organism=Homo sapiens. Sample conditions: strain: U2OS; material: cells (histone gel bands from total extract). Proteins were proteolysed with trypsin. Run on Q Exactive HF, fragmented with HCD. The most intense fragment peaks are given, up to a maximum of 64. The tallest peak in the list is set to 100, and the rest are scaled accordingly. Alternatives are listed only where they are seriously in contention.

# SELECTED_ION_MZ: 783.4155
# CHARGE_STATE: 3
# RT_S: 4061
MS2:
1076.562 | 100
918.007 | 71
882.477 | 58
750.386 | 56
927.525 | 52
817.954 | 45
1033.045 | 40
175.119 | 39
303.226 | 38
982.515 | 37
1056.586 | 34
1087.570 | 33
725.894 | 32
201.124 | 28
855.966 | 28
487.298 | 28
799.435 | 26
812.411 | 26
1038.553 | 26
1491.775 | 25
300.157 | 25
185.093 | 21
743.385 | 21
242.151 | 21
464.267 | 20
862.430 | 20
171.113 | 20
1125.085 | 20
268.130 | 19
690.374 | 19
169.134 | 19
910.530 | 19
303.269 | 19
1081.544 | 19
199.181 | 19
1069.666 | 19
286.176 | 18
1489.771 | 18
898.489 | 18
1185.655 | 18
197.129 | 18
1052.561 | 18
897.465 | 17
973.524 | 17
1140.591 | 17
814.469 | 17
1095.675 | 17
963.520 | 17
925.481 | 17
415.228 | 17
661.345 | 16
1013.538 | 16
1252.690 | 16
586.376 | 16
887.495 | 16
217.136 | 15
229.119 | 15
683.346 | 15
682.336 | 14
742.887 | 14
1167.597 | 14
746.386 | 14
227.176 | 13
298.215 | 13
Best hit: VPSTEAEALASSLMGLFEK[+56.0262]RR, probability 0.75
Precursor neutral mass: 2347.225 Da
Peak annotations: [(169.134, "a2"), (175.119, "y1"), (197.129, "b2"), (690.374, "y11++"), (725.894, "y12++"), (817.954, "y14++"), (882.477, "y15++"), (887.495, "y6-NH3"), (918.007, "y16++"), (973.524, "y17-H2O++"), (982.515, "y17++"), (1033.045, "y18++"), (1076.562, "y19++"), (1087.570, "b20++"), (1125.085, "y20++")]